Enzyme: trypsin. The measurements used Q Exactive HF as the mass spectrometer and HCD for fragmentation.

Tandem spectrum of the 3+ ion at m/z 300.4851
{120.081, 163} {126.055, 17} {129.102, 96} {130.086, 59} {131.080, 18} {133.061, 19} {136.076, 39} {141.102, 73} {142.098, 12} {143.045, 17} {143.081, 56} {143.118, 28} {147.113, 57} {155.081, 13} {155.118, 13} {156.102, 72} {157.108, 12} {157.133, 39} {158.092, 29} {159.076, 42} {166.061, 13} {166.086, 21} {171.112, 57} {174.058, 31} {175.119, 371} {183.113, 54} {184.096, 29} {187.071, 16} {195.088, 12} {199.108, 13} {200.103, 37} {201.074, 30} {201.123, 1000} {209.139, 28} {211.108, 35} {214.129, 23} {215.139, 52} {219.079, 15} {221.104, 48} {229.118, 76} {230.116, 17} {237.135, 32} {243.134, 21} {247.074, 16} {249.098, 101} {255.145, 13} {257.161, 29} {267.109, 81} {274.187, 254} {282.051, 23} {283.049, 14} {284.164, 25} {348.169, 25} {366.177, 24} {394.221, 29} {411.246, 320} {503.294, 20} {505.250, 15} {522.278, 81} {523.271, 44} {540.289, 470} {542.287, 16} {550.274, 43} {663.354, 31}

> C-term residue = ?
Arginine, written R.

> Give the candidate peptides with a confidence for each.
MDIEHVR (99%)

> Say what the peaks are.
540.289 [y4] | 175.119 [y1] | 411.246 [y3] | 274.187 [y2] | 522.278 [y4-H2O] | 394.221 [y3-NH3] | 158.092 [y1-NH3] | 257.161 [y2-NH3] | 348.169 [int EHV-H2O] | 366.177 [int EHV] | 247.074 [b2] | 219.079 [a2] | 157.108 [y1-H2O]

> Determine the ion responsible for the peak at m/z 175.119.
You are looking at y1 at m/z 175.119, which corresponds to the last residue (R), charge 1+.

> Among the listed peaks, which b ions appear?
b2.

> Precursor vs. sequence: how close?
Error +0.4 ppm vs. calculated m/z 300.4850.